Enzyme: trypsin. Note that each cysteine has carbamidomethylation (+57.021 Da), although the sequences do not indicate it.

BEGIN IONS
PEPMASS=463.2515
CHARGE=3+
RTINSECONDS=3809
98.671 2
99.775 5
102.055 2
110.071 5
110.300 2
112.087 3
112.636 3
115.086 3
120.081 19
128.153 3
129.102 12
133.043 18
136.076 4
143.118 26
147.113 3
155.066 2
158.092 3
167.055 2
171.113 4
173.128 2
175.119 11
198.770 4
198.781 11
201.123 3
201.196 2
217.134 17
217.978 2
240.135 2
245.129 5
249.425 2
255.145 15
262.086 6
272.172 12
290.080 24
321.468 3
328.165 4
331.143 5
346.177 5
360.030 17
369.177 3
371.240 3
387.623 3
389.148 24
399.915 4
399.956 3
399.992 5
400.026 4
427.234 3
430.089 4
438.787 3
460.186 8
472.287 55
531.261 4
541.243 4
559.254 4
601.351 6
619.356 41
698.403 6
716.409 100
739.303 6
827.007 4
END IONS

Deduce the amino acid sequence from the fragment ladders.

For the precursor at m/z 463.2515 in charge state 3+, the neutral mass is 1386.733 Da.

From the C-terminus, the y series, with water plus one proton (19.018) as its origin:
y1 175.119: +156.101 = R
y2 272.172: +97.053 = P
y3 371.240: +99.068 = V
y4 472.287: +101.047 = T
y5 619.356: +147.069 = F
y6 716.409: +97.053 = P
Gap between the last y ion and the whole peptide (MH+): 671.33 = an unresolved gap

b ladder as read from the N-terminus, with a proton (1.007) as the base:
b2 171.113: +170.106 = a gap consistent with A + V, or G + L/I
b3 331.143: +160.030 = C(+57.02)
b4 460.186: +129.043 = E
b5 559.254: +99.068 = V

b 559.254 plus y 716.409 differs from the neutral mass plus two protons by 113.08 = L/I

These steps get as far as [170.106 Da]CEVLPFTVPR, leaving the gaps open. Each L may be isoleucine.

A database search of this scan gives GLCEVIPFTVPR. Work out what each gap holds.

170.106 = GL (calculated 170.106)
Total: 1386.733 Da calculated, 1386.733 Da from the precursor.

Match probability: 0.99
Annotated peaks: y1 = 175.119, y2 = 272.172, y3 = 371.240, y4 = 472.287, y5 = 619.356, y6 = 716.409, b2 = 171.113, b3 = 331.143, b4 = 460.186, b5 = 559.254, y1-NH3 = 158.092, y2-NH3 = 255.145, y5-H2O = 601.351, y6-H2O = 698.403, b5-H2O = 541.243, a2 = 143.118, a5 = 531.261, int(TV-CO) = 173.128, int(TV) = 201.123, int(PF-CO) = 217.134, int(PF) = 245.129, int(CE-CO) = 262.086, int(CE) = 290.080, int(PFT-H2O) = 328.165, int(PFT) = 346.177, int(CEV) = 389.148, immonium E = 102.055, immonium R-NH3 = 112.087, immonium F = 120.081, immonium C(cam) = 133.043